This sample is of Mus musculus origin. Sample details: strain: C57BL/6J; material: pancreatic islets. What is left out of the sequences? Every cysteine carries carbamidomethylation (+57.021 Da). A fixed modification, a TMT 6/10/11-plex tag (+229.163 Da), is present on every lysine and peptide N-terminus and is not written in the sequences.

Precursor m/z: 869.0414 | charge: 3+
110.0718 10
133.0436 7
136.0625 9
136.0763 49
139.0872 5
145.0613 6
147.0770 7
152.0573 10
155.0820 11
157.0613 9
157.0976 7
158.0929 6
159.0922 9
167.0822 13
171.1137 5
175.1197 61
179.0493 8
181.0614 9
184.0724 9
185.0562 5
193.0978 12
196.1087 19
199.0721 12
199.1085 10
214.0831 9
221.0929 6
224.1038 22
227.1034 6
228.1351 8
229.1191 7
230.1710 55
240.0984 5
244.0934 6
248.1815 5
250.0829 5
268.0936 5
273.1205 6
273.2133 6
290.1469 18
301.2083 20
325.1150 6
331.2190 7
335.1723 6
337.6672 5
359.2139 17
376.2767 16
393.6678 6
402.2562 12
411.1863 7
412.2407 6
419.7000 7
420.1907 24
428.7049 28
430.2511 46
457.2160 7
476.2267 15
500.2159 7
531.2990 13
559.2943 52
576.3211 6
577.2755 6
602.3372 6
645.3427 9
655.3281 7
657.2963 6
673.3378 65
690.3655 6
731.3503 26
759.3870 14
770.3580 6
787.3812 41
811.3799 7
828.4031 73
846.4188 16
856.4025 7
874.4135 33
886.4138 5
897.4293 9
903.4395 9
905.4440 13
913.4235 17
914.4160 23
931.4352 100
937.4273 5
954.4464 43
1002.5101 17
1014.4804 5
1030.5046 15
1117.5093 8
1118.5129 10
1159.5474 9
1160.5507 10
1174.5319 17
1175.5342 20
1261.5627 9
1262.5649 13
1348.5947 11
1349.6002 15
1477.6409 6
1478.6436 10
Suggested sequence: AEENNSGVESSGYGS[Phospho]PGPTWDR 0.99
Formula: C103[13C]4H159N29[15N]O44P | Calculated monoisotopic mass: 2604.0969 Da | Explained intensity: 75% | Source protein: ATP-dependent RNA helicase A (Dhx9, O70133) | Position in protein: 122-143 | Neutral mass: 2604.102 Da
What each peak is: 136.0763 = imm Y; 145.0613 = int SG; 155.0820 = int PG; 157.0976 = int GV; 158.0929 = y1-NH3; 159.0922 = imm W; 171.1137 = int PT-CO; 175.1197 = y1; 193.0978 = int GY-CO; 199.1085 = int PT; 221.0929 = int GY; 229.1191 = int VE; 230.1710 = cleaved tag; 244.0934 = int EN; 273.1205 = y2-NH3; 273.2133 = a1; 290.1469 = y2; 301.2083 = b1; 337.6672 = y5(2+); 402.2562 = a2; 412.2407 = b2-H2O; 430.2511 = b2; 476.2267 = y3; 500.2159 = int PTWD; 531.2990 = a3; 559.2943 = b3; 577.2755 = y4; 645.3427 = a4; 655.3281 = b4-H2O; 657.2963 = y5-NH3; 673.3378 = b4; 731.3503 = y6; 759.3870 = a5; 770.3580 = b5-NH3; 787.3812 = b5; 811.3799 = y7-NH3; 828.4031 = y7; 846.4188 = a6; 856.4025 = b6-H2O; 874.4135 = b6; 897.4293 = y8-H3PO4; 903.4395 = a7; 913.4235 = b7-H2O; 914.4160 = b7-NH3; 931.4352 = b7; 954.4464 = y9-H3PO4; 1002.5101 = a8; 1030.5046 = b8; 1117.5093 = y10-H3PO4; 1118.5129 = y10-H3PO4 iso1; 1159.5474 = b9; 1160.5507 = b9 iso1; 1174.5319 = y11-H3PO4; 1175.5342 = y11-H3PO4 iso1; 1261.5627 = y12-H3PO4; 1262.5649 = y12-H3PO4 iso1; 1348.5947 = y13-H3PO4; 1349.6002 = y13-H3PO4 iso1; 1477.6409 = y14-H3PO4; 1478.6436 = y14-H3PO4 iso1